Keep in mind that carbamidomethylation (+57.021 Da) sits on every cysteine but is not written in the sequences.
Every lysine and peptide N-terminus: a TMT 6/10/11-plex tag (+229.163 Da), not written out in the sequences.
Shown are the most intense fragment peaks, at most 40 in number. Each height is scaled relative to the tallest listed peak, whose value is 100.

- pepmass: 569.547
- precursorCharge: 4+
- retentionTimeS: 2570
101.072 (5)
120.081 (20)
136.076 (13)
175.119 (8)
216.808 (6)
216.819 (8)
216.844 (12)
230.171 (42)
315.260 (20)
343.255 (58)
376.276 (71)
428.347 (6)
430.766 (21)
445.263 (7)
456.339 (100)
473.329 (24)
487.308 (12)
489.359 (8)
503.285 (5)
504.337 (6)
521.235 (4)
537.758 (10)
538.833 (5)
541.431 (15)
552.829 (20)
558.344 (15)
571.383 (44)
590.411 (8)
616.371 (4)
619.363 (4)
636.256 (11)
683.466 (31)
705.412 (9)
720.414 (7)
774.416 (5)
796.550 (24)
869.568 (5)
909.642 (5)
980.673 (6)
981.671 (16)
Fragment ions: cleaved tag 230.171; b4^2+ 430.766; b6^2+ 552.829; imm(Y) 136.076; b5^2+ 487.308; y4 636.256; y1 175.119
Interpretation: KGTDIMYTGTLDCWR
Chance of being right: 90%
Modified residues: only the fixed ones | Formula: C94[13C]8H161N23[15N]2O29S2 | Explained intensity: 18% | Cleavages seen: 5 of 14 | Neutral mass: 2274.159 Da

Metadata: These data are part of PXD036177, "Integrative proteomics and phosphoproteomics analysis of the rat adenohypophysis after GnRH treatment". Sample organism: Rattus norvegicus. The sample: material: adenohypophysis; multiplexed conditions: negative control and GnRH (gonadorelin) treated. Digestion enzyme: trypsin. How were the spectra acquired? On Q Exactive HF, using HCD.